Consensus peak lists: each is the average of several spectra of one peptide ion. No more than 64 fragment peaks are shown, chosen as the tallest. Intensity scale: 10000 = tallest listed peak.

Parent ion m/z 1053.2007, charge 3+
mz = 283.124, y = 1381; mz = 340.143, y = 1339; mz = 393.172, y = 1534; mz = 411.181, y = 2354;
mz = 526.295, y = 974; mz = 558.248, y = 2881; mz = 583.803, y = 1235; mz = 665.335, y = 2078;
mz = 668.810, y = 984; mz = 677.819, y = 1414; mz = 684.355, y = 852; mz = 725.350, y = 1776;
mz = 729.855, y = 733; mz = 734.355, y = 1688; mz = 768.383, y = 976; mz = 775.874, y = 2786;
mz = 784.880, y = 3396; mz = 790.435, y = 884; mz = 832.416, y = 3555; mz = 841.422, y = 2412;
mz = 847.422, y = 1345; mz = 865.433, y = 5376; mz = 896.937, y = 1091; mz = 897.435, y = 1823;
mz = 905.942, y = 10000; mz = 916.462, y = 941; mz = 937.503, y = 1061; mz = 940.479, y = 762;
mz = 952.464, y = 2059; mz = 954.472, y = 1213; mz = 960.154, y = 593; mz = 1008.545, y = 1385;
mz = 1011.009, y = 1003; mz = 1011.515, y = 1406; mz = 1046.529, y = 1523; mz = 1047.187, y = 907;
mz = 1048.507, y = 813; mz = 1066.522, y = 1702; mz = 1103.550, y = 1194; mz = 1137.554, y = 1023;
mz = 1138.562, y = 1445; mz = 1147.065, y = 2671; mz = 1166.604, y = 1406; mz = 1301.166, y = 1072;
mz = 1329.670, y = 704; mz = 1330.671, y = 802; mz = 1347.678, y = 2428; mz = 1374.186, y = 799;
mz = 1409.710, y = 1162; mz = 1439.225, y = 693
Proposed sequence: VTVQNLC(cam)SHDVTLTLEPLANSPPLFAGTY
Reliability: confident, 99%
Chemical formula: C141H221N35O45S | Theoretical neutral mass: 3156.5802 Da | Share of listed intensity explained: 81% | Order taken from the database: V1-T12, P23-L24, T28-Y29
Peak identities: 283.124: y2+ | 340.143: y3+ | 393.172: y4-H2O+ | 411.181: y4+ | 526.295: int(PPLFA) | 558.248: y5+ | 668.810: b12-H2O++ | 677.819: b12++ | 725.350: b13-H2O++ | 734.355: b13++ | 768.383: y7+ | 775.874: b14-H2O++ | 784.880: b14++ | 832.416: b15-H2O++ | 841.422: b15++ | 847.422: y8-H2O+ | 865.433: y8+ | 896.937: b16-H2O++ | 897.435: b16-NH3++ | 905.942: b16++ | 952.464: y9+ | 954.472: b17++ | 1011.009: b18++ | 1011.515: b18++ iso1 | 1046.529: b19++ | 1047.187: precursor-H2O+++ | 1103.550: b20++ | 1137.554: y11+ | 1138.562: b21-NH3++ | 1147.065: b21++ | 1329.670: y13-H2O+ | 1330.671: y13-H2O+ iso1 | 1347.678: y13+ | 1374.186: b25++ | 1409.710: b26++

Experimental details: Sample organism: Zea mays. These are CID spectra.